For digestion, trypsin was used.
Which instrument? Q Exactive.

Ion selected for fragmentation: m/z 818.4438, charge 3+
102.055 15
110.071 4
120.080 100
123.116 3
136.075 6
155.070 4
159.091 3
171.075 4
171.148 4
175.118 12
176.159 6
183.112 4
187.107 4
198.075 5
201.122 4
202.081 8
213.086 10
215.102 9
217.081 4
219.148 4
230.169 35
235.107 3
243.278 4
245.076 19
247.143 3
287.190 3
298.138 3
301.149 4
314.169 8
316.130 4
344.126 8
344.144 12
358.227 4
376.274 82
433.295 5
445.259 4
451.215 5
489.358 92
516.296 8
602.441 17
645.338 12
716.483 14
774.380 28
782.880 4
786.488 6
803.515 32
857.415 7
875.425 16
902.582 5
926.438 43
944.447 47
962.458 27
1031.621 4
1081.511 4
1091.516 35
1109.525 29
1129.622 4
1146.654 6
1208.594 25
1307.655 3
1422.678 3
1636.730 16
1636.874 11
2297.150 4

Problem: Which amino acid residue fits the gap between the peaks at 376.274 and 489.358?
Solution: The spacing comes out at 113.084. That corresponds to leucine or isoleucine (L/I), residue mass 113.084.

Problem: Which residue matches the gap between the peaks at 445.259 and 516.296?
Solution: The match is alanine (A): gap 71.037, residue mass 71.037.

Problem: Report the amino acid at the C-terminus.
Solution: Lysine, written K.

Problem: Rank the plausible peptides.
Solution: (tmt)-QSAEETSFVVDEVSNIIK(tmt), 0.99

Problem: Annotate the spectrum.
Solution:
m/z 102.055: imm. E
m/z 120.080: imm. F
m/z 187.107: int. VS
m/z 202.081: int. SN
m/z 215.102: int. VD
m/z 217.081: int. DE-CO
m/z 219.148: int. FV-CO
m/z 230.169: whole tag
m/z 235.107: int. SF
m/z 245.076: int. DE
m/z 247.143: int. FV
m/z 301.149: int. VSN
m/z 314.169: int. VVD
m/z 344.144: int. VDE
m/z 358.227: b1
m/z 376.274: y1
m/z 445.259: b2
m/z 489.358: y2
m/z 516.296: b3
m/z 602.441: y3
m/z 645.338: b4
m/z 716.483: y4
m/z 774.380: b5
m/z 786.488: y5-NH3
m/z 803.515: y5
m/z 857.415: b6-H2O
m/z 875.425: b6
m/z 902.582: y6
m/z 944.447: b7-H2O
m/z 962.458: b7
m/z 1031.621: y7
m/z 1091.516: b8-H2O
m/z 1109.525: b8
m/z 1129.622: y8-NH3
m/z 1146.654: y8
m/z 1208.594: b9
m/z 1307.655: b10
m/z 1422.678: b11